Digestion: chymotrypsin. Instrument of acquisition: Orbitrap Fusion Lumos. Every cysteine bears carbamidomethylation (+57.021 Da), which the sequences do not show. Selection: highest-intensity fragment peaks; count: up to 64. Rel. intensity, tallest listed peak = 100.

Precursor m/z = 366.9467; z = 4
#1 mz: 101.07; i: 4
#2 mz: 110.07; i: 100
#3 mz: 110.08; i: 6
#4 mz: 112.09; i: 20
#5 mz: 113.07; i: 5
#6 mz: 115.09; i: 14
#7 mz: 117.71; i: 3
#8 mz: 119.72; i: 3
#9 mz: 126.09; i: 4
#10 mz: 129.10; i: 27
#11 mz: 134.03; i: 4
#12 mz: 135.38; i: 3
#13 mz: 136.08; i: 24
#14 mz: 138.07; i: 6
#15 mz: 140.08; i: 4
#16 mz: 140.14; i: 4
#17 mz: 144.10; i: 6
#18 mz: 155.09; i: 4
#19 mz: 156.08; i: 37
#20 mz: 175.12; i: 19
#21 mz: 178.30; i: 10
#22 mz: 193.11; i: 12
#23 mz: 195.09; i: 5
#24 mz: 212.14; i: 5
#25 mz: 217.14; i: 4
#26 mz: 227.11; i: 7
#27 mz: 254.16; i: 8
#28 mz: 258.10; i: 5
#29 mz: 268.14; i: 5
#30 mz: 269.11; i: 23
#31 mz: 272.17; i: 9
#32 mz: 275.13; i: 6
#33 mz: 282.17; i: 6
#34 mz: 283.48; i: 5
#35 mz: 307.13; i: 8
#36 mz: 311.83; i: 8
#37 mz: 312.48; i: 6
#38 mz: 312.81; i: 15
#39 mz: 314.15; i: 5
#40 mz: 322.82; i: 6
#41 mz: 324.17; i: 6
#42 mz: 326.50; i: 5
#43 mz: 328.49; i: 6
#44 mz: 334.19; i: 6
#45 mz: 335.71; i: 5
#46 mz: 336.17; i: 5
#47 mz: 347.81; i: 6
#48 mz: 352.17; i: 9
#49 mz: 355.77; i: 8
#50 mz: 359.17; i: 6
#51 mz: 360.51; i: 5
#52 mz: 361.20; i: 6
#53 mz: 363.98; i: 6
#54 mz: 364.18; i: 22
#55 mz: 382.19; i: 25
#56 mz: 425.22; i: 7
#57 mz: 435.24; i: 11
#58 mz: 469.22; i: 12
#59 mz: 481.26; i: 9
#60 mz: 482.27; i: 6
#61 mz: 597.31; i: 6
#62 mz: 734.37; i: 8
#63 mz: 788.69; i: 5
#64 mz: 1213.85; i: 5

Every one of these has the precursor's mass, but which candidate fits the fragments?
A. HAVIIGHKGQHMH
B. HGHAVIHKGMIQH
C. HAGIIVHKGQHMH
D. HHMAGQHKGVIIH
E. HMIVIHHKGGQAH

Option: E; peptide: HMIVIHHKGGQAH. Per candidate, the matched b and y ions number 1 for A, 3 for B, 1 for C, 3 for D and 8 for E.

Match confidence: 0.99
Interpreted peaks: 156.08: y1, 227.11: y2, 469.22: y5, 597.31: y6, 734.37: y7, 269.11: b2, 382.19: b3, 481.26: b4, 138.07: y1-H2O, 359.17: y7-NH3²⁺, 364.18: b3-H2O, 101.07: immonium Q, 110.07: immonium H